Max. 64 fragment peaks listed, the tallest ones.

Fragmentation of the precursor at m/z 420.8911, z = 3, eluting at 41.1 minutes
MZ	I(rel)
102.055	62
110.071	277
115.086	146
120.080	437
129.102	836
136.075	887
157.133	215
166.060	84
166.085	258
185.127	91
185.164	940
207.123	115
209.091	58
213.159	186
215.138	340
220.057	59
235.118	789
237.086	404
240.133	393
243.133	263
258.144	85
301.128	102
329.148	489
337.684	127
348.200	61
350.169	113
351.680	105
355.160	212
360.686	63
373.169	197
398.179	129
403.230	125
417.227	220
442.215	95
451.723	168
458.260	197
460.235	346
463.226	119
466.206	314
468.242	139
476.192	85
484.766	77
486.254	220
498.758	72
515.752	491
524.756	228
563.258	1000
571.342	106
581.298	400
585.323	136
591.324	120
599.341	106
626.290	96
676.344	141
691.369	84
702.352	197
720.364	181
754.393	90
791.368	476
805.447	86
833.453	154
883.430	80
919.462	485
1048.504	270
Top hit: VIEKDLPHYF (confidence 99%)
Matched intensity: 70% | Backbone bonds with an ion: 9 of 9 | Source protein: Phospholipid hydroperoxide glutathione peroxidase GPX4 (GPX4, P36969) | Location: 188-197 | Protein's organism: Homo sapiens | Measured neutral mass: 1259.651 Da
Peak assignments: y1 166.09, y2 329.15, y3 466.21, y4 563.26, y5 676.34, y6 791.37, y7 919.46, y7^2 460.24, y8 1048.50, y8^2 524.76, y9^2 581.30, b2 213.16, b5 585.32, y7-NH3^2 451.72, y8-H2O^2 515.75, a2 185.16, internal PH-CO 207.12, internal IE-CO 215.14, internal PH 235.12, internal EK-H2O 240.13, internal IE 243.13, internal EK 258.14, internal HY 301.13, internal LPH 348.20, internal EKD-H2O 355.16, internal EKD 373.17, internal PHY 398.18, internal DLPH 463.23, internal IEKD 486.25, imm. E 102.06, imm. H 110.07, imm. F 120.08, imm. Y 136.08

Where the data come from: Sample origin: Homo sapiens. Fragmented by HCD.